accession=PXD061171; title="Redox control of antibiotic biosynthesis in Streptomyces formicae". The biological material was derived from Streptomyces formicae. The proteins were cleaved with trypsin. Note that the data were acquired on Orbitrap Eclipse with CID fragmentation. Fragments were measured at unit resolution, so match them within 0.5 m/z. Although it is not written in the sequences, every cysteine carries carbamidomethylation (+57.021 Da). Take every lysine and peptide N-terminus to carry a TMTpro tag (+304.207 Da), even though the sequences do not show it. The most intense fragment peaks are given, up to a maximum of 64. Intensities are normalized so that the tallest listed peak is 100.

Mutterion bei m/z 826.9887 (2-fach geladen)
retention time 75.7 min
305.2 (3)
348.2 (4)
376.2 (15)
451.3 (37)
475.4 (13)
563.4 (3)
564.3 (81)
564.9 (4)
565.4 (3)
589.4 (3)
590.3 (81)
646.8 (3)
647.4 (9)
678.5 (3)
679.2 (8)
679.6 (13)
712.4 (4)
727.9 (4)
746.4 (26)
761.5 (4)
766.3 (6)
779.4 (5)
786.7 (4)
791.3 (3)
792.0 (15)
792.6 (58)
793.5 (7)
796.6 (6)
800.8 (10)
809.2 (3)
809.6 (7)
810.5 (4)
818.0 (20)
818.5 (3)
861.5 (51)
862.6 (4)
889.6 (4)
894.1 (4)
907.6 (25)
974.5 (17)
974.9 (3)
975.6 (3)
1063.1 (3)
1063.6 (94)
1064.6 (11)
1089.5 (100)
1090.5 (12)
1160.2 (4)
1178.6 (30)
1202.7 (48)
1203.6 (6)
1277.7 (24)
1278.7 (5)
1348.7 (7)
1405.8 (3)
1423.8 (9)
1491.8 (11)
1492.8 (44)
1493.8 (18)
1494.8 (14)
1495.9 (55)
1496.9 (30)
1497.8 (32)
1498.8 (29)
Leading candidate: AVDGVDLDIK
Reliability: 0.99
Chemical formula: C61[13C]14H127N13[15N]4O23; Backbone bonds with an ion: 9 of 9; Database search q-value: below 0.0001; From protein: Putative peptide transport ATP-binding protein (KY5_5857c, A0A291QHF8); Location: 31-40; Species: Streptomyces formicae; Precursor neutral mass: 1651.963 Da
Ion assignments:
305.2 (3) n/a
348.2 (4) a1
376.2 (15) b1
451.3 (37) y1
475.4 (13) b2
563.4 (3) n/a
564.3 (81) y2
564.9 (4) n/a
565.4 (3) n/a
589.4 (3) n/a
590.3 (81) b3
646.8 (3) n/a
647.4 (9) b4
678.5 (3) n/a
679.2 (8) n/a
679.6 (13) y3
712.4 (4) n/a
727.9 (4) n/a
746.4 (26) b5
761.5 (4) n/a
766.3 (6) n/a
779.4 (5) n/a
786.7 (4) n/a
791.3 (3) n/a
792.0 (15) n/a
792.6 (58) y4
793.5 (7) y4 isotope
796.6 (6) n/a
800.8 (10) n/a
809.2 (3) n/a
809.6 (7) n/a
810.5 (4) n/a
818.0 (20) p-H2O++
818.5 (3) n/a
861.5 (51) b6
862.6 (4) b6 isotope
889.6 (4) y5-H2O
894.1 (4) n/a
907.6 (25) y5
974.5 (17) b7
974.9 (3) n/a
975.6 (3) n/a
1063.1 (3) n/a
1063.6 (94) y7
1064.6 (11) y7 isotope
1089.5 (100) b8
1090.5 (12) b8 isotope
1160.2 (4) n/a
1178.6 (30) y8
1202.7 (48) b9
1203.6 (6) b9 isotope
1277.7 (24) y9
1278.7 (5) y9 isotope
1348.7 (7) n/a
1405.8 (3) n/a
1423.8 (9) n/a
1491.8 (11) n/a
1492.8 (44) n/a
1493.8 (18) n/a
1494.8 (14) n/a
1495.9 (55) n/a
1496.9 (30) n/a
1497.8 (32) n/a
1498.8 (29) n/a